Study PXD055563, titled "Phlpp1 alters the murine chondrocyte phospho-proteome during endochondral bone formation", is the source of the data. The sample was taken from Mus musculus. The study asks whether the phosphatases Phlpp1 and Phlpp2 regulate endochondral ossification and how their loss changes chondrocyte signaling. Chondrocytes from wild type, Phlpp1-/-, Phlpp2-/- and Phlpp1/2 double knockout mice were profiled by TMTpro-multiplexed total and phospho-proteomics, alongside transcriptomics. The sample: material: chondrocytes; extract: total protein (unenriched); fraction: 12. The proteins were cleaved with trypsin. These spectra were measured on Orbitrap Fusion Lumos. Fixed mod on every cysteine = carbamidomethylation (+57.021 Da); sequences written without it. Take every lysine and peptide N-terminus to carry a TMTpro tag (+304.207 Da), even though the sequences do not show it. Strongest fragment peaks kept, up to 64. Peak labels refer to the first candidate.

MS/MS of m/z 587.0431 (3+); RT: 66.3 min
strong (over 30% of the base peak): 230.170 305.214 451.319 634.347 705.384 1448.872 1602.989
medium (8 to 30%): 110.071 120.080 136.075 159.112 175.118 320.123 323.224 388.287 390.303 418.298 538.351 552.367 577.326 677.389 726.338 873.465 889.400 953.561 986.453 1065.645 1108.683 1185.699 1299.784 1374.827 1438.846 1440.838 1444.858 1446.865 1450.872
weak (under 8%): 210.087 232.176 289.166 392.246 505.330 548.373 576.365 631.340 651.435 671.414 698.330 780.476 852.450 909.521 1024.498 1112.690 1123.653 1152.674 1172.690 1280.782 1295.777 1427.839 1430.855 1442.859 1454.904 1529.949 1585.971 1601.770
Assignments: 451.319 is y1, 538.351 is y2, 651.435 is y3, 780.476 is y4, 909.521 is y5, 671.414 is y6^2, 418.298 is b1, 1108.683 is b4, 390.303 is a1, 305.214 is whole tag
Peptide call: LKEEISK
Conf.: probable
Molecular formula: C61[13C]21H142N12[15N]6O22 | Intensity explained: 17% | Backbone bonds with an ion: 6 of 6 | Observed mass: 1758.107 Da | Order taken from the database: none